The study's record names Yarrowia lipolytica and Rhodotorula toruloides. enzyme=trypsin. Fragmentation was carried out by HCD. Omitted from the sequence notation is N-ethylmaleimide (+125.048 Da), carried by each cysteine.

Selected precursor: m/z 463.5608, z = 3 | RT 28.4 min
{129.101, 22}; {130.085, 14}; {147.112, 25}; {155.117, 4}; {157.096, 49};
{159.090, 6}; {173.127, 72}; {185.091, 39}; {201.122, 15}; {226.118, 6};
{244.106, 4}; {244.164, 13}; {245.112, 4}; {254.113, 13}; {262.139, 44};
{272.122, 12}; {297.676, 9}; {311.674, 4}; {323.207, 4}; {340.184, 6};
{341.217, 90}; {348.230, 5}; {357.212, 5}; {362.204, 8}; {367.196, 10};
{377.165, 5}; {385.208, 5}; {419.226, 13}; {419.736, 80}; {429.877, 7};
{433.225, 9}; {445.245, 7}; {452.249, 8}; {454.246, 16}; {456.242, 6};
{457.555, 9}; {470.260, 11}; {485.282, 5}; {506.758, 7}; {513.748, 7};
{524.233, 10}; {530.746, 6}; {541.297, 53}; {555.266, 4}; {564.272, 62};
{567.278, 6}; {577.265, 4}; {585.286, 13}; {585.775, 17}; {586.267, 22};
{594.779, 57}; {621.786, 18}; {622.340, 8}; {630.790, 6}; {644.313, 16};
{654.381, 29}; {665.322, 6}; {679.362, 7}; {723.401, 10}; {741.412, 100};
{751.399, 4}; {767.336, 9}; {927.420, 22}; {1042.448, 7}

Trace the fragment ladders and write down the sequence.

The precursor is at m/z 463.5608, its charge is 3+, and its neutral mass is 1387.661 Da.

y series | from C-terminus | start H2O + H+ (19.018):
y1 147.112: +128.094 = K
y2 262.139: +115.027 = D
y3 377.165: +115.026 = D
y4 524.233: +147.068 = F
y6 767.336: +243.103 = a gap (could be D + K, or D + Q, or E + N, or G + W, in either order)
What is left from the last y ion to MH+: 621.33 = a gap, left open

Start at 1.007 (a proton) and follow the b series from the N-terminus:
b2 201.122: +200.115 = a gap (could be L/I + S, or T + V, in either order)
b4 485.282: +284.160 = a gap (could be Q + R, in either order)
b5 622.340: +137.058 = H
b6 679.362: +57.022 = G

From b 679.362, y 524.233 and the neutral mass: 186.08 = W

Combined: [gap 200.115][gap 284.160]HGWFDDK. These steps give only the mass of each gap.

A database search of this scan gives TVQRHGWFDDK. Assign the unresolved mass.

TV weighs 200.116, for the gap of 200.115.
QR weighs 284.160, for the gap of 284.160.
The whole peptide comes to 1387.663 Da, against 1387.661 measured.

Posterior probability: 99%
Annotated peaks: 129.101 = y1-H2O; 130.085 = y1-NH3; 147.112 = y1; 159.090 = imm W; 173.127 = a2; 201.122 = b2; 244.106 = internal GW; 245.112 = y2-NH3; 262.139 = y2; 311.674 = b5++; 340.184 = b6++; 377.165 = y3; 429.877 = y10+++; 433.225 = b7++; 457.555 = precursor-H2O+++; 485.282 = b4; 506.758 = b8++; 524.233 = y4; 530.746 = y8++; 555.266 = b9-H2O++; 564.272 = b9++; 585.775 = y9-H2O++; 586.267 = y9-NH3++; 594.779 = y9++; 621.786 = b10++; 622.340 = b5; 644.313 = y10++; 679.362 = b6; 767.336 = y6